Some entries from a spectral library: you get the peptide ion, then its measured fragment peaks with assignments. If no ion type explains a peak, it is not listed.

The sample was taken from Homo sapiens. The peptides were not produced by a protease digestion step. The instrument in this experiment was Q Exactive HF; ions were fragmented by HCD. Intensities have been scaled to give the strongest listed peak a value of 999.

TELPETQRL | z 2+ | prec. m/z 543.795
84.045; 27 E-H2O immonium
86.097; 252 L/I immonium
101.072; 23 Q immonium
102.056; 30 E immonium
132.102; 45 y1
183.150; 22 LP-CO internal
199.108; 32 PE-CO internal
203.103; 370 a2
211.144; 12 LP internal
213.087; 21 b2-H2O
215.140; 17 EL-CO internal
227.103; 46 PE internal
231.098; 999 b2
243.134; 19 EL internal
271.177; 14 y2-NH3
288.203; 16 y2
326.172; 19 b3-H2O
328.150; 11 PET internal
344.182; 63 b3
363.202; 47 y6-H2O^2
372.207; 493 y6^2
416.263; 15 y3
428.749; 74 y7^2
517.310; 125 y4
612.311; 16 PETQR internal
646.352; 101 y5
725.395; 15 y6-H2O
726.380; 34 y6-NH3
743.406; 945 y6
856.490; 173 y7
Estimated probability: 99%

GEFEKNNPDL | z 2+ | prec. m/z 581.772
84.045; 155 E-H2O immonium
84.081; 448 K-NH3 immonium
86.097; 660 L/I immonium
102.056; 178 E immonium
120.081; 999 F immonium
132.102; 391 y1
159.077; 727 a2
187.072; 681 b2
247.130; 101 y2
326.172; 86 y3-H2O
334.140; 74 b3
344.182; 548 y3
357.188; 70 KNN internal
458.226; 43 y4
463.182; 46 b4
486.231; 84 EKNN internal
519.255; 43 FEKN internal
687.310; 50 b6-H2O
700.363; 315 y6
705.323; 59 b6
801.351; 51 b7-H2O
802.338; 123 b7-NH3
812.383; 48 y7-NH3
819.364; 300 b7
829.410; 204 y7
976.476; 253 y8
1031.446; 103 b9
Estimated probability: 99%

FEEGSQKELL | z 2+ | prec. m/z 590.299
84.045; 74 E-H2O immonium
84.082; 168 K-NH3 immonium
86.097; 813 L/I immonium
101.072; 61 Q immonium
102.056; 175 E immonium
120.081; 960 F immonium
132.102; 335 y1
159.077; 82 EG-CO internal
187.072; 176 EG internal
215.140; 42 EL-CO internal
216.098; 94 SQ internal
231.098; 28 EE-CO internal
241.083; 37 EE-H2O internal
243.134; 51 EL internal
245.186; 130 y2
249.124; 999 a2
255.110; 24 GSQ-H2O internal
257.162; 33 QK internal
259.093; 34 EE internal
273.120; 32 GSQ internal
277.119; 633 b2
371.229; 36 KEL internal
386.204; 26 QKE internal
401.216; 28 GSQK internal
402.162; 48 EGSQ internal
406.162; 54 b3
459.206; 29 b8-H2O^2
468.209; 56 b8^2
473.238; 27 SQKE internal
502.325; 103 y4
613.358; 23 y5-NH3
630.385; 33 y5
678.272; 24 b6
717.414; 25 y6
774.437; 102 y7
806.368; 33 b7
885.471; 95 y8-H2O
903.480; 160 y8
917.401; 96 b8-H2O
935.411; 222 b8
1032.522; 42 y9
1048.498; 70 b9
Estimated probability: 99%

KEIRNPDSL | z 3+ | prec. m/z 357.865
84.045; 35 E-H2O immonium
84.081; 294 K-NH3 immonium
86.097; 999 L/I immonium
102.056; 22 E immonium
132.102; 183 y1
177.112; 37 b3-H2O^2
201.124; 29 y2-H2O
219.134; 37 y2
240.134; 45 b2-H2O
258.145; 19 b2
312.677; 49 b5-NH3^2
321.190; 76 b5^2
369.717; 53 b6^2
418.716; 63 b7-NH3^2
427.230; 121 b7^2
461.741; 38 b8-H2O^2
462.235; 20 b8-NH3^2
470.746; 63 b8^2
641.374; 28 b5
683.349; 18 y6-H2O
Estimated probability: 98%

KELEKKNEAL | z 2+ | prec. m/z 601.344
84.081; 980 K-NH3 immonium
86.097; 107 L/I immonium
101.108; 121 a1
102.056; 67 E immonium
132.102; 160 y1
185.128; 35 y2-H2O
201.087; 45 EA internal
203.140; 134 y2
215.140; 58 EL-CO internal
230.149; 42 a2
240.135; 586 b2-H2O
241.119; 160 b2-NH3
243.134; 58 EL internal
244.093; 123 NE internal
257.197; 53 KK internal
258.145; 176 b2
297.121; 28 NEA-H2O internal
315.130; 65 NEA internal
353.219; 51 b3-H2O
354.202; 34 b3-NH3
371.230; 156 b3
378.735; 44 b6^2
427.244; 56 b7-NH3^2
435.756; 57 b7^2
443.226; 45 KNEA internal
472.775; 82 y8^2
482.264; 72 b4-H2O
483.250; 61 b4-NH3
491.272; 43 b8-H2O^2
491.765; 136 b8-NH3^2
500.277; 567 b4
526.792; 92 b9-H2O^2
527.284; 270 b9-NH3^2
535.797; 999 b9^2
574.320; 206 y5
592.340; 298 precursor-H2O^2
592.832; 616 precursor-NH3^2
628.366; 227 b5
702.414; 255 y6
756.463; 99 b6
813.447; 263 y7-H2O
831.458; 220 y7
852.502; 45 b7-H2O
870.509; 38 b7
926.527; 39 y8-H2O
944.543; 504 y8
999.547; 52 b8
1055.580; 80 y9-H2O
1073.584; 282 y9
Estimated probability: 99%

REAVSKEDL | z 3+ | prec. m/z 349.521
84.045; 33 E-H2O immonium
84.081; 190 K-NH3 immonium
86.097; 522 L/I immonium
88.040; 21 D immonium
102.056; 50 E immonium
112.088; 33 R-NH3 immonium
132.102; 179 y1
143.118; 41 AV-CO internal
171.113; 30 AV internal
173.092; 21 EA-CO internal
198.124; 46 SK-H2O internal
201.087; 16 EA internal
216.135; 236 SK internal
227.067; 15 ED-H2O internal
245.077; 34 ED internal
247.129; 25 y2
258.157; 32 a2
269.125; 21 b2-NH3
286.152; 272 b2
327.167; 61 SKE-H2O internal
327.190; 26 b6-H2O^2
329.194; 426 a3
339.178; 41 b3-H2O
345.177; 142 SKE internal
357.189; 999 b3
358.162; 29 y3-H2O
376.173; 16 y3
391.712; 117 b7-H2O^2
400.717; 41 b7^2
428.262; 104 a4
438.244; 51 b4-H2O
449.225; 64 b8-H2O^2
456.257; 127 b4
458.231; 190 b8^2
460.205; 133 SKED internal
504.268; 56 y4
515.294; 24 a5
525.279; 24 b5-H2O
543.289; 78 b5
573.289; 41 y5-H2O
591.299; 252 y5
671.384; 17 b6
Estimated probability: 99%